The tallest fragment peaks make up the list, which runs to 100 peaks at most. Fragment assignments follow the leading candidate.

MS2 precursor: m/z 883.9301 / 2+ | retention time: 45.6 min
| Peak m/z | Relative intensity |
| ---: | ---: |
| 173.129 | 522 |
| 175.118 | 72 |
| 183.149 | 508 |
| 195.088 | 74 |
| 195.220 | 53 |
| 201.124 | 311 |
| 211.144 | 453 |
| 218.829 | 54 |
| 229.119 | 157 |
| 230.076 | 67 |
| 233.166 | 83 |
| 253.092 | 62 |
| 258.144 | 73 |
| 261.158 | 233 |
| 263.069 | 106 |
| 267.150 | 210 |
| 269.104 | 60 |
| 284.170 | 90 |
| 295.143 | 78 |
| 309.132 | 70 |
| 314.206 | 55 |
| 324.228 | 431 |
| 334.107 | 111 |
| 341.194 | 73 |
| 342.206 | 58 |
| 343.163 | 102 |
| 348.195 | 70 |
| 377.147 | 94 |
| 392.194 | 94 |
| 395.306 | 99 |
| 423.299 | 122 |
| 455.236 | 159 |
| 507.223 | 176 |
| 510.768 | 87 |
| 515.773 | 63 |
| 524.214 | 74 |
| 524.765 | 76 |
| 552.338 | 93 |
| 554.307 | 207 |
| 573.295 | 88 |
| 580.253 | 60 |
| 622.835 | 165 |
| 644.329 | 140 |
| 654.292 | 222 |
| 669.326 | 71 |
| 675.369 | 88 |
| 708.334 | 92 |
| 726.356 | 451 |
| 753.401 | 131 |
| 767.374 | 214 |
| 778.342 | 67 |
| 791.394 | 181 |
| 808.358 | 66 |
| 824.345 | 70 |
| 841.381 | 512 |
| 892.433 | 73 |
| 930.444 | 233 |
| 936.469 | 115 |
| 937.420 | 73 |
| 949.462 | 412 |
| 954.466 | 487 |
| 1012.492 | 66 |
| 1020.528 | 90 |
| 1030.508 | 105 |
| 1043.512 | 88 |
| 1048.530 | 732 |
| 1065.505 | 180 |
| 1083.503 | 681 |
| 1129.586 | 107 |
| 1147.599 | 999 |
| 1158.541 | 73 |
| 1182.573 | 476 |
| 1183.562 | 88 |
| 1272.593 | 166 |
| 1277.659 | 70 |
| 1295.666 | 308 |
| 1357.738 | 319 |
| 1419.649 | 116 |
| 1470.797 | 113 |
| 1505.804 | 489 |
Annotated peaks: a2 (173.129), b2 (201.124), y2 (261.158), b3 (348.195), y3 (392.194), y4 (507.223), y5 (654.292), y6 (767.374), y7 (930.444), y8 (1043.512), y9 (1158.541), y10 (1272.593), y11 (1419.649)
Assignment: SLFFNDLYLFDMNK
Confidence in the match: 99%
Modified residues: none
Elemental formula: C84H119N17O23S
Monoisotopic mass: 1765.8385 Da
Mass error: +4.0 ppm
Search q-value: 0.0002
Neutral mass: 1765.846 Da
Probably mixed in: SKGEELFTGVVPILVELDGDVNGHK (3+), giving y2 (284.170), y3 (341.194), y4 (455.236), y5 (554.307), b6 (644.329), y7 (726.356), b7 (791.394), y8 (841.381), b9 (949.462), y9 (954.466), b10 (1048.530), y10 (1083.503), b11 (1147.599), y11 (1182.573), y12 (1295.666), b13 (1357.738), y14 (1505.804)

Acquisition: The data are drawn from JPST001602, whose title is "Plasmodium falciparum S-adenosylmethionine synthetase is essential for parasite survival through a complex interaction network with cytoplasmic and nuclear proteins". The proteins underwent trypsin digestion. Fragmentation was carried out by HCD.